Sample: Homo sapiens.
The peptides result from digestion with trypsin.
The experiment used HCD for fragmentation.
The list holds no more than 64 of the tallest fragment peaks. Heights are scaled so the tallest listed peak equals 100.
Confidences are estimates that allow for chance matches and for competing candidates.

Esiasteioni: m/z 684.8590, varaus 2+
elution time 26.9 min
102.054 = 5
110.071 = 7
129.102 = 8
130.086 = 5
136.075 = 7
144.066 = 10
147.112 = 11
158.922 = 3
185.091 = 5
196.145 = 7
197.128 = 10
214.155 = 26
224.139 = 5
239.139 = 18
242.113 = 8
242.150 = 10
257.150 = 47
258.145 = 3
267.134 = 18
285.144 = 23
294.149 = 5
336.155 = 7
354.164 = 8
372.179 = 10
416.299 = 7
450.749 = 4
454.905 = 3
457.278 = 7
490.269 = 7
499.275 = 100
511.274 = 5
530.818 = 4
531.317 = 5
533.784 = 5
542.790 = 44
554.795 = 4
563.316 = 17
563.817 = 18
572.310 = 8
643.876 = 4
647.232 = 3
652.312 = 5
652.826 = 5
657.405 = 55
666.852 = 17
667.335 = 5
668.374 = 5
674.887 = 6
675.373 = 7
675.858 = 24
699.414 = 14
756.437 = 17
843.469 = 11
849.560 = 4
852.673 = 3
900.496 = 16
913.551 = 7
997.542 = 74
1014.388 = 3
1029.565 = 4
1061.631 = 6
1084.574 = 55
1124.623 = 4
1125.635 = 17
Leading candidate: [Acetyl]-EISPGSGPGEIRK - confident
Monoisotopic mass: 1367.7045 Da | Share of listed intensity explained: 61% | Bonds covered: 8 of 12 | From protein: Band 4.1-like protein 2 (EPB41L2, O43491) | Residues: 713-725 | Protein's organism: Homo sapiens
Annotated peaks:
y10++	499.275
y10	997.542
y11	1084.574
a2	257.150
y11++	542.790
parent-H2O++	675.858
b2	285.144
b2-H2O	267.134
y7	756.437
y9	900.496
y6	699.414
y1	147.112
y8	843.469
a1	144.066
b3	372.179
b3-H2O	354.164
SPG internal	242.113
y1-H2O	129.102
y10-H2O++	490.269
y3	416.299
immonium E	102.054
y11-H2O++	533.784
SP internal	185.091
y1-NH3	130.086
y9++	450.749